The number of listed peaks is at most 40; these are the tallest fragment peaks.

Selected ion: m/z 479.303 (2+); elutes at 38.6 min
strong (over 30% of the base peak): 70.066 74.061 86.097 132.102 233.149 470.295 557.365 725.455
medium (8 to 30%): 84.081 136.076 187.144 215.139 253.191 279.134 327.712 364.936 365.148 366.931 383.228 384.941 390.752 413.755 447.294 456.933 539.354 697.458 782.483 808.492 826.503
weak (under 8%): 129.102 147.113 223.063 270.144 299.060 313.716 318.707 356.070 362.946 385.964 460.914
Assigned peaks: none
Candidates, best first: not identified
Measured neutral mass: 956.591 Da

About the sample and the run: The analysed material came from Homo sapiens. Experimental condition: strain: HEK293T; material: cells; extract: GST-linear TUBE pulldown, in-gel tryptic digest. Peptides were generated by digestion with trypsin. Fragmentation was carried out by HCD, with Q Exactive as the instrument.